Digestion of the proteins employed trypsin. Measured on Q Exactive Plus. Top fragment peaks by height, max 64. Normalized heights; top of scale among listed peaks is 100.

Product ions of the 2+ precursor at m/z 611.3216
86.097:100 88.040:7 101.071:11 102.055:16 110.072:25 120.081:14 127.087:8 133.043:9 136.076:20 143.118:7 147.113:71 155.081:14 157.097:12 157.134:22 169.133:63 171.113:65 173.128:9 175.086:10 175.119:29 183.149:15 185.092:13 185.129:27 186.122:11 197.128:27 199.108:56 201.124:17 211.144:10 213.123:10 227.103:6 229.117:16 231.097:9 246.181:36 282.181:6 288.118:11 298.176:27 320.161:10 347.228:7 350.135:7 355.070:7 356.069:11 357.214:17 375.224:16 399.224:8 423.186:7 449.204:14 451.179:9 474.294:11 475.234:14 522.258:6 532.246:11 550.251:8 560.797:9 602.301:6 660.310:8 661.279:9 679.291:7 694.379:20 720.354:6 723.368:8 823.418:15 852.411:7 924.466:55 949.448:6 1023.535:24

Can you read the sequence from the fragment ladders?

Precursor m/z = 611.3216, charge = 2+, neutral mass = 1220.629 Da.

y series, read from the C-terminus, beginning at water plus a proton (19.018):
y1 147.113: +128.095 = K
y2 246.181: +99.068 = V
y3 375.224: +129.043 = E
y4 474.294: +99.070 = V
y6 694.379: +220.085 = a gap that fits G + Y (order open)
y7 823.418: +129.039 = E
y8 924.466: +101.048 = T
y9 1023.535: +99.069 = V
Delta mass, final y ion to intact peptide (MH+): 198.10 = a gap that fits P + T (order open)

b fragments, read from the N-terminus, starting with one proton (1.007):
b2 199.108: +198.101 = a gap that fits P + T (order open)
b3 298.176: +99.068 = V
b4 399.224: +101.048 = T

Together the steps give [198.101]VTE[220.085]VEVK, with each open stretch written as its mass.

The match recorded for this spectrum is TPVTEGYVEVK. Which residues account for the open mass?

198.101: TP, 198.100 by calculation
220.085: GY, 220.085 by calculation
Whole peptide: calculated 1220.629 Da, measured 1220.629.

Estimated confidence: 0.99
Annotated peaks:
| m/z | ion |
|---|---|
| 102.06 | immonium E |
| 136.08 | immonium Y |
| 147.11 | y1 |
| 171.11 | a2 |
| 199.11 | b2 |
| 246.18 | y2 |
| 288.12 | internal TEG |
| 298.18 | b3 |
| 320.16 | internal GYV |
| 350.14 | internal EGY |
| 357.21 | y3-H2O |
| 375.22 | y3 |
| 399.22 | b4 |
| 449.20 | internal EGYV |
| 451.18 | internal TEGY |
| 474.29 | y4 |
| 560.80 | y10(2+) |
| 694.38 | y6 |
| 823.42 | y7 |
| 924.47 | y8 |
| 1023.54 | y9 |